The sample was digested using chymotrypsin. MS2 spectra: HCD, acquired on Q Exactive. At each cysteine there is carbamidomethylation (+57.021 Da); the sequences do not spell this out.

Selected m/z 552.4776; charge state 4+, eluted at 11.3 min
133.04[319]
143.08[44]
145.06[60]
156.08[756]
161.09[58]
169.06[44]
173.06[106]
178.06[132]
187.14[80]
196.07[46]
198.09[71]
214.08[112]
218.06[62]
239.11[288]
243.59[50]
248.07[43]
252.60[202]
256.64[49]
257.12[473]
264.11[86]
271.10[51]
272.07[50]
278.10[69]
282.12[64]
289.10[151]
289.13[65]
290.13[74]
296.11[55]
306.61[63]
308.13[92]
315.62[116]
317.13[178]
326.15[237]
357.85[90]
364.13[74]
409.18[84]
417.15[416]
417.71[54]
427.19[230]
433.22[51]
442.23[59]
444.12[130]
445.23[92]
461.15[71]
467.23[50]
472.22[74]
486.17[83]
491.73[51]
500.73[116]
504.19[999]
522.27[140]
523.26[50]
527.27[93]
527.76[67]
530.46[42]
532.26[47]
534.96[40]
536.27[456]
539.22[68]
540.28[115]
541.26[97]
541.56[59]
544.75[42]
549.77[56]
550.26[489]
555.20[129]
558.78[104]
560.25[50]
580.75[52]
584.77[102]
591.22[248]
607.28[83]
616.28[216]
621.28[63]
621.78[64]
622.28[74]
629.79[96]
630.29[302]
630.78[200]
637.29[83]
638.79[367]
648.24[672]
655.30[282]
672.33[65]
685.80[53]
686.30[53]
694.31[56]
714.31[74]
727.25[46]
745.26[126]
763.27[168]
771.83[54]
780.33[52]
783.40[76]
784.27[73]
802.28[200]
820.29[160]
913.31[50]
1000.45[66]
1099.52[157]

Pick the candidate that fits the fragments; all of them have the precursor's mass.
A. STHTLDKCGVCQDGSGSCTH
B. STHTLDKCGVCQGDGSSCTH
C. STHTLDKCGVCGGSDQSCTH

Choice B (STHTLDKCGVCQGDGSSCTH). Matches among the b and y ions: 19 for A, 22 for B and 15 for C.

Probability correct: 0.99
Matched peaks: y4 at 504.19 | y1 at 156.08 | y6 at 648.24 | b10^2+ at 550.26 | y2 at 257.12 | y3 at 417.15 | immonium C(cam) at 133.04 | y2-H2O at 239.11 | b6 at 655.30 | y5 at 591.22 | b3 at 326.15 | b4 at 427.19 | y4^2+ at 252.60 | y8-H2O at 802.28 | int(CGV) at 317.13 | y7 at 763.27 | y8 at 820.29 | b10 at 1099.52 | int(CQ) at 289.10 | b5-H2O at 522.27 | y7-H2O at 745.26 | b9^2+ at 500.73 | y6-H2O^2+ at 315.62 | b5 at 540.28 | int(GD) at 173.06 | b10-H2O^2+ at 541.26 | int(KCGV) at 445.23 | b3-H2O at 308.13 | b4-H2O at 409.18 | y4-H2O at 486.17 | b6-H2O at 637.29 | b7 at 783.40 | b13-NH3^2+ at 714.31 | b11-H2O^2+ 13C2 at 622.28 | b8^2+ at 472.22 | int(CQGD) at 461.15 | b9 at 1000.45 | int(KC) at 289.13 | b11-H2O^2+ 13C at 621.78 | b11-H2O^2+ at 621.28 | int(CG) at 218.06 | int(GS) at 145.06 | a2 at 161.09 | b12^2+ at 694.31 | y5^2+ at 296.11 | b14-NH3^2+ at 771.83 | b12-NH3^2+ 13C at 686.30 | b12-NH3^2+ at 685.80 | b14^2+ at 780.33 | b9-H2O^2+ at 491.73 | y4-H2O^2+ at 243.59 | int(HTLD) at 467.23 | int(SC) at 248.07